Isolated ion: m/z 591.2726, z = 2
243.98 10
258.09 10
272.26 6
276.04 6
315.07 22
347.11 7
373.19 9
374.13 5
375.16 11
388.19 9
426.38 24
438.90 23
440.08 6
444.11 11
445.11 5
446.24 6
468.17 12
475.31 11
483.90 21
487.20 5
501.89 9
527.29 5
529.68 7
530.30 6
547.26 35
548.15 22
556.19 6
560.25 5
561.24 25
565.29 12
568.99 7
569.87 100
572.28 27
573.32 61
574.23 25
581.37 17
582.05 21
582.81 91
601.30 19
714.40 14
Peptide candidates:
* [Carbamyl]-GDDHLNNTPR (prob. 0.80)
Ions assigned: y7++ (426.38), y8++ (483.90), y5 (601.30), b5 (581.37), y6 (714.40), b4 (468.17), y3 (373.19), y2 (272.26), y4 (487.20)

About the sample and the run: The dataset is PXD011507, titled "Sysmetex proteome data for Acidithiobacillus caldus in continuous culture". Sample organism: Acidithiobacillus caldus. Proteolytic enzyme: trypsin. Fragmentation was carried out by CID, with LTQ Orbitrap Elite as the instrument. Expect fragment mass errors of up to 0.5 m/z.